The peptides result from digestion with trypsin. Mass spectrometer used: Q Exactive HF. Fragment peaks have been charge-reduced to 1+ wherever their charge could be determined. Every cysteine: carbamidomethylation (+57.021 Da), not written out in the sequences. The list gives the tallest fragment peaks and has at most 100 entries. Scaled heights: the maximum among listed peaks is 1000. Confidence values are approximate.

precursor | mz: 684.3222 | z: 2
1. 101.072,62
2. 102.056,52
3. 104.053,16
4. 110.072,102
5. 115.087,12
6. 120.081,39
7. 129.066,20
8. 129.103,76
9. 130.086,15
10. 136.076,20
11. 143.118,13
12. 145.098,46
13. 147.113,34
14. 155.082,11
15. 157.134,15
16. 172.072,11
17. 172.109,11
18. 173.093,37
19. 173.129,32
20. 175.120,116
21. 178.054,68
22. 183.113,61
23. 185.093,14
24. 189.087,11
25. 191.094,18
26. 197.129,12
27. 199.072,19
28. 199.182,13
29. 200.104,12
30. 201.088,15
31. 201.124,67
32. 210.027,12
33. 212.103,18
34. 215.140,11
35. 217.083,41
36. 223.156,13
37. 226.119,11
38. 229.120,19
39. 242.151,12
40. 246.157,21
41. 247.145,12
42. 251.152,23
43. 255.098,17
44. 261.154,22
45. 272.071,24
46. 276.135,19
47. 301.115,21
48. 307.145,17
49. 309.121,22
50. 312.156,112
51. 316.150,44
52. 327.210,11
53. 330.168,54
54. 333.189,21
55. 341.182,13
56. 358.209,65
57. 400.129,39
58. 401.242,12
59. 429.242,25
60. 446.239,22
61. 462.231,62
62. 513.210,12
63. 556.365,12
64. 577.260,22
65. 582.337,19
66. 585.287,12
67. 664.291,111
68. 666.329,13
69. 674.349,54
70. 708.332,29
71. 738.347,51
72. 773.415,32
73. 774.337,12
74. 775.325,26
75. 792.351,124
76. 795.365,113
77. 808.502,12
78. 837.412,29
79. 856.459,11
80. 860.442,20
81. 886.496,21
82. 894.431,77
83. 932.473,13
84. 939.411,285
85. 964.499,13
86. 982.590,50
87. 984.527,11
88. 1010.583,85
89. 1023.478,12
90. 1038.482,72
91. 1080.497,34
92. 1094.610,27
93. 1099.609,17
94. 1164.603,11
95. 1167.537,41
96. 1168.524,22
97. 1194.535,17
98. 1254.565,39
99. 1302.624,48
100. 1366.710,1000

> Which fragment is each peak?
175.120 = y1; 333.189 = y3; 462.231 = y4; 577.260 = y5; 664.291 = y6; 792.351 = y7; 1038.482 = y9; 1167.537 = y10; 1254.565 = y11; 201.124 = b2; 330.168 = b3; 774.337 = y7-H2O; 775.325 = y7-NH3; 183.113 = b2-H2O; 312.156 = b3-H2O; 173.129 = a2; 316.150 = int. SEV; 101.072 = immonium Q; 102.056 = immonium E; 120.081 = immonium F

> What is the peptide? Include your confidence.
ISEVFQSDEASR (99%)